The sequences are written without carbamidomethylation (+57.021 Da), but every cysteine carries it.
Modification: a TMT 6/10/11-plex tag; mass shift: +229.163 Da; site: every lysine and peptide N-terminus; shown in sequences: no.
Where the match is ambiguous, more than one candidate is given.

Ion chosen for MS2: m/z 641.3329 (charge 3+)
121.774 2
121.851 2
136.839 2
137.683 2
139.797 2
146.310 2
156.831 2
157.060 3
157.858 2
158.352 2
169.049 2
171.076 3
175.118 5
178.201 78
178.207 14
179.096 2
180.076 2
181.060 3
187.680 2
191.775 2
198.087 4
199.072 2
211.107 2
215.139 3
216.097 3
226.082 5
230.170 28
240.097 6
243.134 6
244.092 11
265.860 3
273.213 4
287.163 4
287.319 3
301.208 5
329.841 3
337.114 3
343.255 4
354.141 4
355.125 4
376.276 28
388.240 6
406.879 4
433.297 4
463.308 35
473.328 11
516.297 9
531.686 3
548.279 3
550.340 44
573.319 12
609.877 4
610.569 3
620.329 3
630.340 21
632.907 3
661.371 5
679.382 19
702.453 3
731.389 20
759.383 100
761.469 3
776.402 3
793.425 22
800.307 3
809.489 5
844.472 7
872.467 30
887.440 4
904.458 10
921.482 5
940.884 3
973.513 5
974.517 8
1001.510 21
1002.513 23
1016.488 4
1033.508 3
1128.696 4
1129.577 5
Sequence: ASQGGELEQNESSK [0.99]
PTMs: only the fixed ones; Calculated mass: 1920.9794 Da; Mass error: -1.3 ppm; Explained intensity: 67%; Taxon: Mus musculus; Residues the ladder does not order: none
Matched peaks:
m/z 376.276: y1
m/z 463.308: y2
m/z 550.340: y3
m/z 679.382: y4
m/z 793.425: y5
m/z 921.482: y6
m/z 301.208: b1
m/z 388.240: b2
m/z 516.297: b3
m/z 573.319: b4
m/z 630.340: b5
m/z 759.383: b6
m/z 872.467: b7
m/z 1001.510: b8
m/z 1129.577: b9
m/z 661.371: y4-H2O
m/z 776.402: y5-NH3
m/z 904.458: y6-NH3
m/z 1033.508: y7-NH3
m/z 273.213: a1
m/z 731.389: a6
m/z 844.472: a7
m/z 973.513: a8
m/z 198.087: int(SQ-H2O)
m/z 215.139: int(EL-CO)
m/z 216.097: int(SQ)
m/z 226.082: int(NE-H2O)
m/z 243.134: int(EL)
m/z 244.092: int(NE)
m/z 230.170: cleaved tag
m/z 1002.513: b8 M+1

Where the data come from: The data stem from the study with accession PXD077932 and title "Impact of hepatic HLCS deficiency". Organism: Mus musculus. The sample: run type: fraction series; material: liver; genotype: Hlcs floxed; time: 24 h fasted; tmt mix: eGFP-injected control and iCre-injected Hlcs liver knockout; fraction: 10. The digestion used trypsin. Spectra were acquired by HCD fragmentation; the instrument was Orbitrap Fusion Lumos.